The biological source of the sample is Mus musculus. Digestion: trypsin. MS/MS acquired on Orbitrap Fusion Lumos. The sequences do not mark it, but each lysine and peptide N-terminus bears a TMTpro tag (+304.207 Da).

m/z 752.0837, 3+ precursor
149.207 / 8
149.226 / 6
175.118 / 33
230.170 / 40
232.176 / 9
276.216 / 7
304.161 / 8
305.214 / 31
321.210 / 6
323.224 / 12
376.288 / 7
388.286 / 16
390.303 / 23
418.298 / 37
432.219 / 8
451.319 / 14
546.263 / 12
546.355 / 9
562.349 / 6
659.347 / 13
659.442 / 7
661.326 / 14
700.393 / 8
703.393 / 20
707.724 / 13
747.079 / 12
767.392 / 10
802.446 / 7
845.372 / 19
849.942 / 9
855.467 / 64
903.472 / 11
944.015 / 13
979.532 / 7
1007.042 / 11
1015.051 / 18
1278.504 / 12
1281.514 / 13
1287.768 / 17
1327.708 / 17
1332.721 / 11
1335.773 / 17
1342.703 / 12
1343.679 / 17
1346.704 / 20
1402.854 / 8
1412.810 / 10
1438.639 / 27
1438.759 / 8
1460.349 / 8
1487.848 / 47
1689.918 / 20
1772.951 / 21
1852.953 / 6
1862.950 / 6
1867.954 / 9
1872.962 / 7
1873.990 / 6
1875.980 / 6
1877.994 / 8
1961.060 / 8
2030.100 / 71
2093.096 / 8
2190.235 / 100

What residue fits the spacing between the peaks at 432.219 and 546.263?
The residue mass of asparagine (N) is 114.043, which matches the gap of 114.044.

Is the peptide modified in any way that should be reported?
Yes. Reportable: oxidation on M2.

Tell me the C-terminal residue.
R = arginine.

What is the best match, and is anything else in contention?
LM(ox)SDAEKPVLNQER (confidence 99%)

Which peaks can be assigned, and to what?
175.118 (y1); 304.161 (y2); 305.214 (tag ion); 390.303 (a1); 418.298 (b1); 432.219 (y3); 546.263 (y4); 659.347 (y5); 700.393 (b7++); 703.393 (b4-CH4SO); 767.392 (b4); 855.467 (y7); 903.472 (b6-CH4SO); 1287.768 (y8); 1335.773 (b7-CH4SO); 1487.848 (y10); 1689.918 (y12); 1772.951 (y13-CH4SO)

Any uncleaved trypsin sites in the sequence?
None present.